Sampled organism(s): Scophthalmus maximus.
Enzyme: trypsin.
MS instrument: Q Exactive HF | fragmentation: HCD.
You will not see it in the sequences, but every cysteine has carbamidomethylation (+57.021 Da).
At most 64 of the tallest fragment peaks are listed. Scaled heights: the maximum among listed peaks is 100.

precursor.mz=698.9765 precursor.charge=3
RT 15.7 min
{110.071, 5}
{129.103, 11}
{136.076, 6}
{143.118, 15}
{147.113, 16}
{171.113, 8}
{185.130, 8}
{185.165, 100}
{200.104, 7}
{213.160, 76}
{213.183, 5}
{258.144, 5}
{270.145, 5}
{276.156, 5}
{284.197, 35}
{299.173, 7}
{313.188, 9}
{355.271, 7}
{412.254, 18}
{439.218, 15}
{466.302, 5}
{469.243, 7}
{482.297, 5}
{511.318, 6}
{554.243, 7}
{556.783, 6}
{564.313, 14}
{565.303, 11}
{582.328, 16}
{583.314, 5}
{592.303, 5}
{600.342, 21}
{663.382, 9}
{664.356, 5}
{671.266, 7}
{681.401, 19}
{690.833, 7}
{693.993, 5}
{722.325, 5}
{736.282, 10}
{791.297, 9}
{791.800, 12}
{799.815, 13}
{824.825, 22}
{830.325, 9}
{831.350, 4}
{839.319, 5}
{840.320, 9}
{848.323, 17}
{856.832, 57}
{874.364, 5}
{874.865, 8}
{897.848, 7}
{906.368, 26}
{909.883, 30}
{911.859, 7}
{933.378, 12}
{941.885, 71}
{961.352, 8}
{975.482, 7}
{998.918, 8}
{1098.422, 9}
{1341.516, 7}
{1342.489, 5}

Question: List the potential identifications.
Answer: VLAVNQENEHMM(+15.99)EDYEK (fairly high)

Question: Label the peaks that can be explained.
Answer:
185.165 a(2)
213.160 b(2)
941.885 y(15)(2+)
856.832 y(13)(2+)
284.197 b(3)
909.883 y(15)-CH4SO(2+)
906.368 y(14)(2+)
848.323 y(13)-NH3(2+)
147.113 y(1)
143.118 internal AV-CO
439.218 y(3)
799.815 y(12)(2+)
791.800 y(12)-NH3(2+) M+1
933.378 y(15)-NH3(2+)
129.103 y(1)-H2O
1098.422 y(8)
830.325 y(6)
791.297 y(12)-NH3(2+)
171.113 internal AV
874.865 y(14)-CH4SO(2+) M+1
185.130 internal LA
671.266 y(10)(2+)
1341.516 y(10)
554.243 y(4)
897.848 y(14)-NH3(2+)
136.076 imm Y
874.364 y(14)-CH4SO(2+)
258.144 y(2)-H2O
276.156 y(2)
110.071 imm H

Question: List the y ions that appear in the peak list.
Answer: y1, y2, y3, y4, y6, y8, y10, y12, y13, y14 and y15.

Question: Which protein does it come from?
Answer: Actinin, alpha 4 (actn4, A0A8D3CN55), residues 307 to 323 (shared; other genes: 2).